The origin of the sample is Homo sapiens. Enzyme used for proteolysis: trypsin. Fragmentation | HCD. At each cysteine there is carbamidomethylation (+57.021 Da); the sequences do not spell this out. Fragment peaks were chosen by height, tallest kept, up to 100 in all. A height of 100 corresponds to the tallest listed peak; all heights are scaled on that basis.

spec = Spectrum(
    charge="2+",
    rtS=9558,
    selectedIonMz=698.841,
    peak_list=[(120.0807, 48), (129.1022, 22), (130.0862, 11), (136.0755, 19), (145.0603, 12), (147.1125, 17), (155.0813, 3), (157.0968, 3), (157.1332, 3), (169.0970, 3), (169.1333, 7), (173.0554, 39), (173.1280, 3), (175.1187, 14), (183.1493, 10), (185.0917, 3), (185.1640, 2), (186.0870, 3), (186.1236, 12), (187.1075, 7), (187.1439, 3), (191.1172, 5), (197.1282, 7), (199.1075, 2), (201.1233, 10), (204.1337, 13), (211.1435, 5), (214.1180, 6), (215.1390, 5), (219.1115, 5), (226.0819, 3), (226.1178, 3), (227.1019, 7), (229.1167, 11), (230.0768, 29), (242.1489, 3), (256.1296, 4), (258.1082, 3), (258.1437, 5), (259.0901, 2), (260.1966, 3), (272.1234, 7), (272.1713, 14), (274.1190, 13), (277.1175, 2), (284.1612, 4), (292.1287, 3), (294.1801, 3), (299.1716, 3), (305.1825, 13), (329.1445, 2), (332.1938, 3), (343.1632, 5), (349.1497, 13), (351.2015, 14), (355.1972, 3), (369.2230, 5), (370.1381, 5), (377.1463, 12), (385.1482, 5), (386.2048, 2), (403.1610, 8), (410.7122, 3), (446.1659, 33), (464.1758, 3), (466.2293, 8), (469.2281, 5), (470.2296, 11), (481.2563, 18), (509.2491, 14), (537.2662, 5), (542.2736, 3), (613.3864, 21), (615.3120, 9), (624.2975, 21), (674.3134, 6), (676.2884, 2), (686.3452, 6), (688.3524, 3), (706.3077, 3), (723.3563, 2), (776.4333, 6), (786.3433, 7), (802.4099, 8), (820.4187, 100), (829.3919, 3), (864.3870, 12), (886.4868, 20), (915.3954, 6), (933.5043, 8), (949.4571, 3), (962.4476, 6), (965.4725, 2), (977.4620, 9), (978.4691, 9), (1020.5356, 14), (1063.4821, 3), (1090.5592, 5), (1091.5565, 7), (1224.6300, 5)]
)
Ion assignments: 120.08 (imm(F)), 129.10 (y1-H2O), 130.09 (y1-NH3), 145.06 (a1), 147.11 (y1), 169.10 (internal VS-H2O), 169.13 (internal PV-CO), 173.06 (b1), 173.13 (internal SI-CO), 183.15 (internal IP-CO), 187.11 (internal VS), 197.13 (internal PV), 201.12 (internal SI), 211.14 (internal IP), 230.08 (b2), 258.14 (internal VSA), 274.12 (internal GFS-H2O), 284.16 (internal PVS), 292.13 (internal GFS), 294.18 (y2), 349.15 (a3), 351.20 (y3), 355.20 (internal PVSA), 377.15 (b3), 410.71 (y8++), 446.17 (b4-H2O), 464.18 (b4), 466.23 (y4), 537.27 (y5), 624.30 (y6), 674.31 (b6), 802.41 (y8-H2O), 820.42 (y8), 933.50 (y9), 1020.54 (y10), 1224.63 (y12)
Assignment: (carb)-EGFSIPVSADGFK - 0.99
Modifications: carbamylation on the N-terminus | Formula: C63H93N15O21 | Precursor neutral mass: 1395.667 Da | Order not shown by the fragments: none